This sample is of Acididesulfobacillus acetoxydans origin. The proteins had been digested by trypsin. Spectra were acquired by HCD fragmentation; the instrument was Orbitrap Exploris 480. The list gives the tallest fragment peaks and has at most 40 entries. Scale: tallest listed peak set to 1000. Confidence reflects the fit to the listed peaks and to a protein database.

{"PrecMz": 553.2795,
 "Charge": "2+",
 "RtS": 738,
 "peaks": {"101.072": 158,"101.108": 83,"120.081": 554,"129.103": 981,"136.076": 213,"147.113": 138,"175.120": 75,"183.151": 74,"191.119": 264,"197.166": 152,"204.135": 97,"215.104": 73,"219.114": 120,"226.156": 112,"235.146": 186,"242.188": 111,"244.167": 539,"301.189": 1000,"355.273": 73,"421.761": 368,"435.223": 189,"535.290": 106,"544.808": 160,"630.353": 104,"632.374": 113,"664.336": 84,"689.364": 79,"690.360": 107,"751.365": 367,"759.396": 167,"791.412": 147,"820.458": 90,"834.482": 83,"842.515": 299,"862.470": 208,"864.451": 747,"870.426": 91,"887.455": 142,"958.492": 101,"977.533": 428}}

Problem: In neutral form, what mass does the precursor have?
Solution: Applying (m/z − 1.00728) × 2 yields 1104.544 Da.

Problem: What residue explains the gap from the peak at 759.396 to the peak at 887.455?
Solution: A residue mass of 128.059, that of glutamine (Q), matches the observed gap of 128.059.

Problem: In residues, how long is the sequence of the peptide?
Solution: A total of 10 residues.

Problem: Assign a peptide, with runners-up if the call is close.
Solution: FAQEDTIPGK - 0.90

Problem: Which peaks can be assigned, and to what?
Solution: y1 147.113, y2 204.135, y3 301.189, y6 630.353, y7 759.396, y8 887.455, y9 958.492, b2 219.114, y1-H2O 129.103, y8-NH3 870.426, y8-H2O²⁺ 435.223, a2 191.119, imm Q 101.072, imm K 101.108, imm F 120.081
Another precursor seems to contribute: KLLSEAGYPK, 2+, precursor 553.32. Ions: b2 242.188, y2 244.167, b3 355.273, y5 535.290, y6 664.336, y7 751.365, b8 862.470, y8 864.451, y9 977.533